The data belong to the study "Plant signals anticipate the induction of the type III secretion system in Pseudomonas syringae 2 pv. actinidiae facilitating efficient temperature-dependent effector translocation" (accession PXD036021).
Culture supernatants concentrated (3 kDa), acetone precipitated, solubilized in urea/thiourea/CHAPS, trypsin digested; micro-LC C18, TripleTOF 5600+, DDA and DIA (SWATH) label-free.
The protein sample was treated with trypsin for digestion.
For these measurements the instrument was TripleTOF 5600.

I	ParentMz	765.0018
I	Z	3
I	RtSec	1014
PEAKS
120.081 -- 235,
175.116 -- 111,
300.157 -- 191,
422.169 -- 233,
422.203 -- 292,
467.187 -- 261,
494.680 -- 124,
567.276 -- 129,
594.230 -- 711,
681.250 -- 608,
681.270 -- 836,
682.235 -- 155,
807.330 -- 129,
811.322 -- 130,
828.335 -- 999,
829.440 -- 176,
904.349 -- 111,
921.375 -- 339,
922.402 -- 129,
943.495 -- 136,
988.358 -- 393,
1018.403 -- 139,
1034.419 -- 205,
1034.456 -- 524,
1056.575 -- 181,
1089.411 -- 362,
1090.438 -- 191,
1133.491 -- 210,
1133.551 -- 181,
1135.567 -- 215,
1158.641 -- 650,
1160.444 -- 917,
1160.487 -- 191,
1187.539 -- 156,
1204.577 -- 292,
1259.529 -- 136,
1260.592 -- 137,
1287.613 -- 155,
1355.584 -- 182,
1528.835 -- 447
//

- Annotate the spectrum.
  175.116 y1+, 594.230 y5+, 681.270 y6+, 828.335 y7+, 988.358 y8+, 494.680 y8++, 1089.411 y9+, 1160.444 y10+, 1259.529 y11+, 467.187 b4+, 807.330 b7+, 921.375 b8+, 1034.456 b9+, 1204.577 b11+, 1355.584 y12-NH3+, 904.349 b8-NH3+, 1187.539 b11-NH3+, 1287.613 b12-H2O+, 120.081 immonium F

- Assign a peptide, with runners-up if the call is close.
  FGFDPNENLVATC(+57.02)FSGDSC(+57.02)R
Match confidence: very high, 99%

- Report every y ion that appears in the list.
  y1, y5, y6, y7, y8, y9, y10 and y11.

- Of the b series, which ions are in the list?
  b4, b7, b8, b9 and b11.